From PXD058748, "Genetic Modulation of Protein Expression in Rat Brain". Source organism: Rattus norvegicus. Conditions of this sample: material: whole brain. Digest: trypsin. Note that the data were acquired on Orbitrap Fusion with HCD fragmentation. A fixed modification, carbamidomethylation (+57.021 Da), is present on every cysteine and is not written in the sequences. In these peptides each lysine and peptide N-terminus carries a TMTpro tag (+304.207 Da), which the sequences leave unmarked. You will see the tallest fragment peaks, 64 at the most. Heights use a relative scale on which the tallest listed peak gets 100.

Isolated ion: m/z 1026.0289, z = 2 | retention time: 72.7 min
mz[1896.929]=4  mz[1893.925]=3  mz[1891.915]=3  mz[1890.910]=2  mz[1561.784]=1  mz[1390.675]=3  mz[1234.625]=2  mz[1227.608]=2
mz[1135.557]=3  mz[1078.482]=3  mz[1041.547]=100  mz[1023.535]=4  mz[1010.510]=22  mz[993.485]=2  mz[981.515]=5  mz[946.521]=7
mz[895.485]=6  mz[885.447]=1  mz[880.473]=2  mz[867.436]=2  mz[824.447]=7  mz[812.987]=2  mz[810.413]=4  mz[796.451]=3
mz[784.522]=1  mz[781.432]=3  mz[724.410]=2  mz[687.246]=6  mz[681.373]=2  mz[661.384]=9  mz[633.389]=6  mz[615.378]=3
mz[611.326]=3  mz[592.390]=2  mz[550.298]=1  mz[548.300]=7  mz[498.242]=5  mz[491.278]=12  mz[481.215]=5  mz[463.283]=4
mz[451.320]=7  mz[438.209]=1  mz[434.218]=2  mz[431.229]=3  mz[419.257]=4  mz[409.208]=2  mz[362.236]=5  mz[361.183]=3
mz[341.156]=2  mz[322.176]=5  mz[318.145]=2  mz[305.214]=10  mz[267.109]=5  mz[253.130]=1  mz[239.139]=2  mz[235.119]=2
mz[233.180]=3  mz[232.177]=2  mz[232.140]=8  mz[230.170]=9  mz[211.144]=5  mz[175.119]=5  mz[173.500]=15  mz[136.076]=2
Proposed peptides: {"GEGLYADPYGLLHEGR": "secure"}
Modifications: only the fixed ones | Calculated mass: 2050.0444 Da | Error: -0.6 ppm | Intensity explained: 67% | Cleavages seen: 14 of 15 | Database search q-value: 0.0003 | Neutral mass: 2050.043 Da
Peak identities:
136.076,imm Y
175.119,y1
232.140,y2
267.109,int(HE)
305.214,tag ion
318.145,int(PYG)
361.183,y3
362.236,b1
431.229,int(PYGL)
463.283,a2
481.215,y4-NH3
491.278,b2
498.242,y4
548.300,b3
611.326,y5
633.389,a4
661.384,b4
681.373,int(PYGLLH)
724.410,y6
781.432,y7
796.451,a5
824.447,b5
895.485,b6
1010.510,b7
1023.535,y9-H2O
1041.547,y9
1227.608,y11
1390.675,y12